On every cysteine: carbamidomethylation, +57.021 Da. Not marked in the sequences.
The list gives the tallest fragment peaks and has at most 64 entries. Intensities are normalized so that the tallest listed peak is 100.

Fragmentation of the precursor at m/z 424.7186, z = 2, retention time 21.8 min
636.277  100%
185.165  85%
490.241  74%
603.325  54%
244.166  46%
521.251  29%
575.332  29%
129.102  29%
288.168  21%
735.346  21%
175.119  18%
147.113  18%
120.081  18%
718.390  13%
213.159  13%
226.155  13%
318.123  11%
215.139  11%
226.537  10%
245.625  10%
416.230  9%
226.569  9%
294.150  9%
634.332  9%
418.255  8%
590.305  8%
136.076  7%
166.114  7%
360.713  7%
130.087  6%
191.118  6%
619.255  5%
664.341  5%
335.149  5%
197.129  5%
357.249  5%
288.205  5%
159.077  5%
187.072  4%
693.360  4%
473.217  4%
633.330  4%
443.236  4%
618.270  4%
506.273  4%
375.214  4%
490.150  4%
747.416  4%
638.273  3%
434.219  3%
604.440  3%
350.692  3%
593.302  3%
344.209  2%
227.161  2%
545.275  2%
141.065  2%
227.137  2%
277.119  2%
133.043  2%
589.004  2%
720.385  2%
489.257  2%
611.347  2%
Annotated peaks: {"175.119": "y1", "335.149": "y2", "434.219": "y3", "521.251": "y4", "636.277": "y5", "735.346": "y6", "213.159": "b2", "318.123": "y2-NH3", "618.270": "y5-H2O", "619.255": "y5-NH3", "185.165": "a2", "133.043": "imm(C(cam))"}
Interpretation: LVDSVCR, almost certain
Chemical formula: C34H61N11O12S; Precursor error: +0.5 ppm; Explained intensity: 36%; Bond coverage: 6 of 6; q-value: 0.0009; Organism: Fervidobacterium pennivorans; Observed mass: 847.423 Da; Order not fixed by the main ion series: none

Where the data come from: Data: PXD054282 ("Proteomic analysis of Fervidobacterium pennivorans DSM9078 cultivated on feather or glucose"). Sample: Fervidobacterium pennivorans DSM 9078. Recorded for this sample: strain: DSM 9078; genome: CP003260. The digesting enzyme was trypsin. The instrument was Orbitrap Exploris 480.